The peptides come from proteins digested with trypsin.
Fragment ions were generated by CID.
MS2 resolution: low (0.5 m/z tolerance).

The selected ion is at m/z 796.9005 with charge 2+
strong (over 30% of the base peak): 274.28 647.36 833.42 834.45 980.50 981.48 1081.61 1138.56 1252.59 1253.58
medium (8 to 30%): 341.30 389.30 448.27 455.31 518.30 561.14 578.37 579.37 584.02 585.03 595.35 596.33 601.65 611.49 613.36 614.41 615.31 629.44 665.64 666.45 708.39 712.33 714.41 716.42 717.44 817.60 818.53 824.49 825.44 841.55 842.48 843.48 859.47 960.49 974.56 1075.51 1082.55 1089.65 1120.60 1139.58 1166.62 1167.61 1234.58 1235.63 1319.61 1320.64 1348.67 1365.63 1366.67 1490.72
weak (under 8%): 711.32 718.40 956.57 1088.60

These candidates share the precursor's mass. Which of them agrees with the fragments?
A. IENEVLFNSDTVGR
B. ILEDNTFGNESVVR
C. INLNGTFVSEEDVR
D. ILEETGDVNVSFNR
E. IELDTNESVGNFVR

C
Compare the matched b and y ions: 2 for A, 5 for B, 16 for C, 1 for D and 3 for E.

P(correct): 0.99
Ions assigned: {"274.28": "y2", "341.30": "b3", "389.30": "y3", "455.31": "b4", "518.30": "y4", "595.35": "b6-H2O", "613.36": "b6", "614.41": "b6 isotope", "647.36": "y5", "716.42": "y6-H2O", "833.42": "y7", "834.45": "y7 isotope", "841.55": "b8-H2O", "842.48": "b8-NH3", "843.48": "b8-NH3 isotope", "859.47": "b8", "980.50": "y8", "981.48": "y8 isotope", "1075.51": "b10", "1081.61": "y9", "1082.55": "y9 isotope", "1120.60": "y10-H2O", "1138.56": "y10", "1139.58": "y10 isotope", "1234.58": "y11-H2O", "1235.63": "y11-H2O isotope", "1252.59": "y11", "1253.58": "y11 isotope", "1319.61": "b12", "1320.64": "b12 isotope", "1348.67": "y12-NH3", "1365.63": "y12", "1366.67": "y12 isotope"}